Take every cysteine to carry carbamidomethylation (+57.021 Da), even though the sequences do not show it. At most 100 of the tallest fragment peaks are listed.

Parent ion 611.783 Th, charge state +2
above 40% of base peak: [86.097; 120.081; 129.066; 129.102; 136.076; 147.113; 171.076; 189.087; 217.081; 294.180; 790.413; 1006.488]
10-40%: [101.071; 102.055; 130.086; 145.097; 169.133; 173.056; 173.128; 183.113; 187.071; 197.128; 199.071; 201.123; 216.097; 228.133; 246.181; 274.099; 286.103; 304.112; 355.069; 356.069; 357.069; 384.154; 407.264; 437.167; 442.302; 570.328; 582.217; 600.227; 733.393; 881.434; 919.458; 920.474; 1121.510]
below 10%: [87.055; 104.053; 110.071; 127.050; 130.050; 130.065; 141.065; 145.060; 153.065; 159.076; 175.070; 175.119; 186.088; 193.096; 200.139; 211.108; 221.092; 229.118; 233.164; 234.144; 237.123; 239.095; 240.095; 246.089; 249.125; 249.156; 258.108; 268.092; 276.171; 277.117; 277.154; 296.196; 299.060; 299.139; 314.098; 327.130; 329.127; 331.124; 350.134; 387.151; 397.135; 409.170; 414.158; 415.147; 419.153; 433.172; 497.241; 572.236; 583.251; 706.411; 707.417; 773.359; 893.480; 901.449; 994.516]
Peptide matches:
- TDSEGYYIFK (99%)
PTMs: none
Theoretical neutral mass: 1221.5554 Da
Matched intensity: 57%
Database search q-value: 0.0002
Source protein: Uncharacterized protein (PBR_2807, D8DZI3)
Protein positions: 94-103
Protein's organism: Segatella baroniae
Measured neutral mass: 1221.551 Da
What each peak is: 147.11 y1, 294.18 y2, 407.26 y3, 570.33 y4, 733.39 y5, 790.41 y6, 919.46 y7, 1006.49 y8, 1121.51 y9, 217.08 b2, 304.11 b3, 129.10 y1-H2O, 130.09 y1-NH3, 276.17 y2-H2O, 277.15 y2-NH3, 901.45 y7-H2O, 199.07 b2-H2O, 286.10 b3-H2O, 415.15 b4-H2O, 189.09 a2, 159.08 internal EG-CO, 187.07 internal EG, 193.10 internal GY-CO, 221.09 internal GY, 299.14 internal YY-CO, 327.13 internal YY, 350.13 internal EGY, 384.15 internal GYY, 437.17 internal SEGY, 497.24 internal GYYI, 86.10 imm(L/I), 102.06 imm(E), 120.08 imm(F), 136.08 imm(Y)

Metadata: Sample source (organism): Segatella baroniae B14. Prevotella bryantii B14 was grown anaerobically with or without monensin (ethanol vehicle control) and sampled over 72 h for label-free proteomics. The design compares monensin-treated and control cultures across time points, with triplicate cultures. Sample details: strain: B14; material: cells; medium: M2-B. Proteolysis: trypsin. Recorded with HCD fragmentation (instrument: Q Exactive HF).